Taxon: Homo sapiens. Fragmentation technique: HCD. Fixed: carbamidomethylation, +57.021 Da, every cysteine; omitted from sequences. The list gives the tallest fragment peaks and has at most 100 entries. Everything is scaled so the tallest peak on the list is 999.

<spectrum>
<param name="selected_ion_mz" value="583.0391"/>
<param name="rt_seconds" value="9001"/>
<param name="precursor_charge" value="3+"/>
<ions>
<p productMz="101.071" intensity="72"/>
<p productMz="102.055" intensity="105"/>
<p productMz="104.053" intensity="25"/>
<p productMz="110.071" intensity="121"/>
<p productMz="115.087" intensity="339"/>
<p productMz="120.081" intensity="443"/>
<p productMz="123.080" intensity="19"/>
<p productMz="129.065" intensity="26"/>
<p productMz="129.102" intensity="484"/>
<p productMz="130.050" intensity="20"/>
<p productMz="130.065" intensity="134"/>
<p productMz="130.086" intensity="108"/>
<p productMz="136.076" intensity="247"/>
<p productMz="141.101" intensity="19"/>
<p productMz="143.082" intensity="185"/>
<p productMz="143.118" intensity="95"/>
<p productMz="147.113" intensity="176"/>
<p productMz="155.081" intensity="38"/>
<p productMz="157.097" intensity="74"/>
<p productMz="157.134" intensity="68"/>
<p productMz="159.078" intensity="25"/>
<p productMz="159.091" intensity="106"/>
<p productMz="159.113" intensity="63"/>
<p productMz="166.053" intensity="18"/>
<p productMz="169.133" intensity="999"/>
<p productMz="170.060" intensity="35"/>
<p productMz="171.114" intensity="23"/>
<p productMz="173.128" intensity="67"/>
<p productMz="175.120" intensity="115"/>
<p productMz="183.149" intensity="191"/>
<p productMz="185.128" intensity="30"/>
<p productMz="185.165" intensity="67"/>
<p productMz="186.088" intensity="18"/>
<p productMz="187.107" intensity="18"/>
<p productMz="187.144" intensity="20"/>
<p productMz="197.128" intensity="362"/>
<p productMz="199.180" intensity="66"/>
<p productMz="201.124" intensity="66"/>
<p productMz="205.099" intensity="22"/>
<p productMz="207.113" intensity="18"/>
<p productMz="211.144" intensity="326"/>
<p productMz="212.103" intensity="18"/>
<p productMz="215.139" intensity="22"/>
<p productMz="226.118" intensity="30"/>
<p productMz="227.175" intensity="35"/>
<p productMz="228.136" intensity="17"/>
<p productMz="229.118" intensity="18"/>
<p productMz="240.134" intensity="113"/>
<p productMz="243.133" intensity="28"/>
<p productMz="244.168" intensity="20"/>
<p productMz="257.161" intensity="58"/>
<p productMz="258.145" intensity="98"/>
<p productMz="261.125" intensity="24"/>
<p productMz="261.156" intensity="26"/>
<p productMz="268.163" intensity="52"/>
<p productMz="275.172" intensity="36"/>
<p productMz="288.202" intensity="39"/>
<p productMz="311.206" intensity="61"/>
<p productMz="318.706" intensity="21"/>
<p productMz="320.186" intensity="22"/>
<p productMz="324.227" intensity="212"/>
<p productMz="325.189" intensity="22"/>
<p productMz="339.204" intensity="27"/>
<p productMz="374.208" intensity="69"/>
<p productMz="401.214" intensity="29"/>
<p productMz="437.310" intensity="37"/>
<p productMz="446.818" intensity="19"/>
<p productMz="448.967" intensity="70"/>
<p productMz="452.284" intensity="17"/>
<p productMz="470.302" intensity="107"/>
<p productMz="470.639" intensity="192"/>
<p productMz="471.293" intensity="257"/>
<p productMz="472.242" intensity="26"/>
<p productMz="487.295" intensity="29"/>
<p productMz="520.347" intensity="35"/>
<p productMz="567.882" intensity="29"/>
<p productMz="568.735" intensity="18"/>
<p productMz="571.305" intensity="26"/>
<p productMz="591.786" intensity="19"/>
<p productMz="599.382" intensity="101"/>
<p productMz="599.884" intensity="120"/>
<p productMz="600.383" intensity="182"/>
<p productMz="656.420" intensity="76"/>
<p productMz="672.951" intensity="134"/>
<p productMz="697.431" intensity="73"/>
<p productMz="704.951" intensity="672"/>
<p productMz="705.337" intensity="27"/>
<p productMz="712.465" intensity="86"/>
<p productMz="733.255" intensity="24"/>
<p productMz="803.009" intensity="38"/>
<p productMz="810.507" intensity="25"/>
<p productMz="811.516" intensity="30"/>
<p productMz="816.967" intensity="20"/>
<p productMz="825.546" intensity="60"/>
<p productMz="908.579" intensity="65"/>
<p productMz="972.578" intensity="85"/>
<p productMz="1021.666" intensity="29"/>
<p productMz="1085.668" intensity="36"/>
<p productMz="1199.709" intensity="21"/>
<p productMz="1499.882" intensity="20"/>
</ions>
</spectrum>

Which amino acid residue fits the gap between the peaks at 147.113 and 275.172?
The observed gap, 128.059, agrees with the residue mass of glutamine (Q), 128.059.

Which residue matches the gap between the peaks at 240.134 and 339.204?
Measured gap 99.070 versus residue mass 99.068: a match to valine (V).

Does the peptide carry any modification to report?
Yes. Modification entry: oxidation on M9.

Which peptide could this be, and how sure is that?
AAPVPLLLM(ox)ILKPVQK
Est. probability: 99%

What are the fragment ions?
147.11 is y1; 275.17 is y2; 471.29 is y4; 599.38 is y5; 712.47 is y6; 825.55 is y7; 972.58 is y8; 1085.67 is y9; 599.88 is y10++; 656.42 is y11++; 704.95 is y12++; 803.01 is y14++; 143.08 is b2; 240.13 is b3; 339.20 is b4; 129.10 is y1-H2O; 130.09 is y1-NH3; 257.16 is y2-H2O; 258.15 is y2-NH3; 567.88 is y10-CH4SO++; 672.95 is y12-CH4SO++; 115.09 is a2; 311.21 is a4; 268.16 is internal-APV; 324.23 is internal-PLL; 325.19 is internal-PVQ; 374.21 is internal-LLM(ox); 437.31 is internal-PLLL; 487.30 is internal-LLLM(ox); 520.35 is internal-PVPLL; 697.43 is internal-PLLLM(ox)I; 101.07 is immonium Q; 104.05 is immonium M

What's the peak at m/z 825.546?
m/z 825.546, ion y7, the last 7 residues (ILKPVQK), charge 1+.

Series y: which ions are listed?
y1, y2, y4, y5, y6, y7, y8, y9, y10, y11, y12 and y14.